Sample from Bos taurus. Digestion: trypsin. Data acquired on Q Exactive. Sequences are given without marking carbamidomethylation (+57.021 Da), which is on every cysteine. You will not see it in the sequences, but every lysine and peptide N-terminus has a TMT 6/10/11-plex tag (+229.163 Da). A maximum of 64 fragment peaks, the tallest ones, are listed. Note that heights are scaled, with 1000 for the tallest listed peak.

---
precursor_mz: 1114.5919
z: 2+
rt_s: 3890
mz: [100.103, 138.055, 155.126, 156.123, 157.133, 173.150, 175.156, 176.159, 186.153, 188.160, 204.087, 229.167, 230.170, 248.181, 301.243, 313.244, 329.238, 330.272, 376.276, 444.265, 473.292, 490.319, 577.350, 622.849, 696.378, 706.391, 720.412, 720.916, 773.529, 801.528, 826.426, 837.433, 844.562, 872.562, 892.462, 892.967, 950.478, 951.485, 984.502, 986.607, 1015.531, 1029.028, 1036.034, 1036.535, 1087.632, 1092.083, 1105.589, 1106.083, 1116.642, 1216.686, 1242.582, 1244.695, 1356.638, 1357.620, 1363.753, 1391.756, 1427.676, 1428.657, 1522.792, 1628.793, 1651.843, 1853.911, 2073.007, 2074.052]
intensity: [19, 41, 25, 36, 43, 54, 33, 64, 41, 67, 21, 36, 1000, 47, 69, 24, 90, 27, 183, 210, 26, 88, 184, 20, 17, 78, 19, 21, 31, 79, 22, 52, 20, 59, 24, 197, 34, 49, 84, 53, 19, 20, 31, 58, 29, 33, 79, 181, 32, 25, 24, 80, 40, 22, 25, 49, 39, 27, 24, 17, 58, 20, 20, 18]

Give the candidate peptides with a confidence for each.
VDKANEEFMESNK, probability 99%

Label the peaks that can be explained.
230.170 whole tag, 301.243 a1, 329.238 b1, 376.276 y1, 444.265 b2, 473.292 y2-NH3, 490.319 y2, 577.350 y3, 622.849 b7^2, 696.378 b8^2, 706.391 y4, 773.529 a3, 801.528 b3, 826.426 b10^2, 837.433 y5, 844.562 a4, 872.562 b4, 892.967 y11^2, 950.478 y12^2, 984.502 y6, 986.607 b5, 1105.589 precursor-H2O^2, 1106.083 precursor-NH3^2, 1216.686 a7, 1242.582 y8, 1244.695 b7, 1356.638 y9, 1363.753 a8, 1391.756 b8, 1427.676 y10, 1522.792 b9, 1651.843 b10

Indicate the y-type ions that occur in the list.
y1, y2, y3, y4, y5, y6, y8, y9, y10, y11 and y12.

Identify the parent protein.
ferroxidase (CP, A0AAA9T0U0), residues 935 to 947.